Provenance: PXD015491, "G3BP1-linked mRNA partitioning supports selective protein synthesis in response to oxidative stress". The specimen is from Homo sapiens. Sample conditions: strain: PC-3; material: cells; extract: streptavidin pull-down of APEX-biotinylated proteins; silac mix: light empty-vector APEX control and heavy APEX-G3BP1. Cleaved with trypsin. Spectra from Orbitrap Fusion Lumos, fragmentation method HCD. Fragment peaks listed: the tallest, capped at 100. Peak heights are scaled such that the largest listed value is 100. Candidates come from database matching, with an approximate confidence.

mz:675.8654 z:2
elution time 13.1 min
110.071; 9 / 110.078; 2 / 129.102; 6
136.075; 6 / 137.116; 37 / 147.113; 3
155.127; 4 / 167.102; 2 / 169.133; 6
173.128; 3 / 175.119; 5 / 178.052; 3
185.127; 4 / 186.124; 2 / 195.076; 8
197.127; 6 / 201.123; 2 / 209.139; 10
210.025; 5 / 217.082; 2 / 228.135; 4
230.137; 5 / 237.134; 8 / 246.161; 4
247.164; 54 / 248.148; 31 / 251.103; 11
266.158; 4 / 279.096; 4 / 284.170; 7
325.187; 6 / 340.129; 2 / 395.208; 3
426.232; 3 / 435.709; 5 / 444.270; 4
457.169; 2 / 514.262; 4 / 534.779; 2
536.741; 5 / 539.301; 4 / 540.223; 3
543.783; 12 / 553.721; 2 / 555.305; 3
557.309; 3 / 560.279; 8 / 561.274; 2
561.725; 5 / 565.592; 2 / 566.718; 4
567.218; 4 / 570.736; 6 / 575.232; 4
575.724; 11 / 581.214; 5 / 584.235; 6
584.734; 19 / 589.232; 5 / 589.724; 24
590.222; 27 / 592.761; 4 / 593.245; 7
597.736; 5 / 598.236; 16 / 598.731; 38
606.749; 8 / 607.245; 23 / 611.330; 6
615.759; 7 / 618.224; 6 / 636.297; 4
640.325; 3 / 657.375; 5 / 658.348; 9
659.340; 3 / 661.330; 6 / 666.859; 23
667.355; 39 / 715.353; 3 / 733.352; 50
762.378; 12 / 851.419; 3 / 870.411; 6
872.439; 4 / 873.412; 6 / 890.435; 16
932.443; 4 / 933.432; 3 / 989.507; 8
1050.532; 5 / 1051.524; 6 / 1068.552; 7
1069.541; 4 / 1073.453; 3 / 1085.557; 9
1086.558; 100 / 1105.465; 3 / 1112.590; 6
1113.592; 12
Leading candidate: QK[+8.0142]PVQTFTEEK[+8.0142]
Estimated probability: 99%
Formula: C47[13C]12H95N11[15N]4O20; Monoisotopic mass: 1349.7162 Da; Mass error: +0.1 ppm; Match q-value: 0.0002; Species: Homo sapiens; Neutral mass: 1349.716 Da
What each peak is: 1086.558: y9 | 247.164: b2-H2O | 667.355: parent-NH3²⁺ | 137.116: y1-H2O | 248.148: b2-NH3 | 666.859: parent-H2O²⁺ | 890.435: y7 | 543.783: y9²⁺ | 762.378: y6 | 989.507: y8 | 284.170: y2 | 1068.552: y9-H2O | 325.187: internal PVQ | 661.330: y5 | 873.412: y7-NH3 | 1050.532: b9-NH3 | 514.262: y4 | 266.158: y2-H2O | 444.270: b4-NH3 | 155.127: y1 | 1069.541: y9-NH3 | 534.779: y9-H2O²⁺